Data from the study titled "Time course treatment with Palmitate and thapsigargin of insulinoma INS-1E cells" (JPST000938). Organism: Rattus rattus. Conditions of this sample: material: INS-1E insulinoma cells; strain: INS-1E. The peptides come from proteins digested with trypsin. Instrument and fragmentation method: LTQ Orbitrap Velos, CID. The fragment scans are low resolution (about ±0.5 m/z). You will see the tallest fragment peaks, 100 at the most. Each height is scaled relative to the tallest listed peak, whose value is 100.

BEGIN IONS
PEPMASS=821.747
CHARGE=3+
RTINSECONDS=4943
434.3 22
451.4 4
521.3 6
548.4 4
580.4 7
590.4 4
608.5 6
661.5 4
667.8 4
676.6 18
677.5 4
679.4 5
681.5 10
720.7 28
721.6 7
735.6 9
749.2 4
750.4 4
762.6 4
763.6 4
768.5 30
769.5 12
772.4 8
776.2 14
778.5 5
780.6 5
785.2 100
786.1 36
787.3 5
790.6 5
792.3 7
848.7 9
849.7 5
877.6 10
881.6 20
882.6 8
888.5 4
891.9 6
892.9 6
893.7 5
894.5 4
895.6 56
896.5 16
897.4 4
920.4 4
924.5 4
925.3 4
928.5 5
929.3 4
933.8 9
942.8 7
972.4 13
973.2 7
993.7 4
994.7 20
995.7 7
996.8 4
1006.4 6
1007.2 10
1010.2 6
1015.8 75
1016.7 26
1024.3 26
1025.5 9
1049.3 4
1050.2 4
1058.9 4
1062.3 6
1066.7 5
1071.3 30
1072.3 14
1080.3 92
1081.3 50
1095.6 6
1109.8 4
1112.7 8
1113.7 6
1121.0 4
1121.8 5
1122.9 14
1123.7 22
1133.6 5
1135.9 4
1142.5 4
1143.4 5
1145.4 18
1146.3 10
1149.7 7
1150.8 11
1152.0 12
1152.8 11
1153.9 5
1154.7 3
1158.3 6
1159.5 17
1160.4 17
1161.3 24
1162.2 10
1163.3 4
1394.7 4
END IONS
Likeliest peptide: [+304.2054]-ESSATDEAW[+31.9898]RLLSTYLER
Assignment confidence: 0.90
Modified residues: an iTRAQ 8-plex tag on the N-terminus and dioxidation on W9
Molecular formula: C99[13C]7H167N28[15N]O38
Calculated monoisotopic mass: 2462.2232 Da
Explained intensity: 52%
Bond coverage: 16 of 17
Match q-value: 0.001
Protein: Nucleoporin 160 (Nup160, D3ZBL6)
Position in protein: 1251-1268
Precursor neutral mass: 2462.219 Da
Stretches of unproven order: T14-Y15
Identified fragments:
434.3 b1
521.3 b2
590.4 b3-H2O
608.5 b3
661.5 b4-H2O
679.4 b4
681.5 y5
720.7 y11^2
735.6 b10^2
768.5 y6
769.5 y6+i
776.2 y12-H2O^2
780.6 b5
785.2 y12^2
848.7 b12^2
877.6 b6-H2O
881.6 y7
882.6 y7+i
895.6 b6
896.5 b6+i
972.4 y16^2
994.7 y8
995.7 y8+i
1015.8 y17^2
1024.3 b15^2
1080.3 b16^2
1095.6 b8
1145.4 b17^2
1150.8 y9